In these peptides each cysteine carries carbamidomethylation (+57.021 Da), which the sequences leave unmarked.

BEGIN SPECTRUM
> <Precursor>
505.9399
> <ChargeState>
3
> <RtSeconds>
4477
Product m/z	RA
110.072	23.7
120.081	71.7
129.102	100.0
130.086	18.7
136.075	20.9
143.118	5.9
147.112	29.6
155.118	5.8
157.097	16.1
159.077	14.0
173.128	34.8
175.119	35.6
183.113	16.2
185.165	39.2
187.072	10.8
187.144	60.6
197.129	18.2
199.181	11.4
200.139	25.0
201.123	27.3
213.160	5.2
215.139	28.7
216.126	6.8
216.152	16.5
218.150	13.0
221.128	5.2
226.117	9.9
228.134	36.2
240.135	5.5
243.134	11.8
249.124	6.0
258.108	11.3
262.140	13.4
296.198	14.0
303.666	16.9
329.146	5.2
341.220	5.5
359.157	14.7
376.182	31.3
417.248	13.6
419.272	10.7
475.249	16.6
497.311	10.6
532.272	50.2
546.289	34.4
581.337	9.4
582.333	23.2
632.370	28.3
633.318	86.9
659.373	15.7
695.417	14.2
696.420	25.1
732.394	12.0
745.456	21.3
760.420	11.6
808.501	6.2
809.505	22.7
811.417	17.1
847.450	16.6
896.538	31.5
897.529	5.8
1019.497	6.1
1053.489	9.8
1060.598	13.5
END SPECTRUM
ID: GVLNIADTVTGVNDK
Estimated probability: 0.99
Elemental formula: C64H110N18O24
Monoisotopic mass: 1514.7940 Da
Precursor error: +2.5 ppm
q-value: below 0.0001
Source protein: PDZ domain-containing protein (IGS65_005330, A0AAX1K0X9)
Peak assignments:
a2: 129.102
y1-NH3: 130.086
y1: 147.112
b2: 157.097
y2: 262.140
internal-VND: 329.146
internal-LNI: 341.220
y3-NH3: 359.157
y3: 376.182
y4: 475.249
b5: 497.311
y5: 532.272
y6: 633.318
y7: 732.394
y10: 1019.497

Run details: Taxon: Streptococcus mutans serotype C. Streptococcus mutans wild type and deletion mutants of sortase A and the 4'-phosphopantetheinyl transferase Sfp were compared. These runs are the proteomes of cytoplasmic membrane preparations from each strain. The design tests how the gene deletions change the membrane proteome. Conditions of this sample: material: cytoplasmic membrane; medium: Terleckyj defined medium; genotype: wild type. Cleavage enzyme: trypsin. Tandem mass spectra were obtained on Q Exactive HF.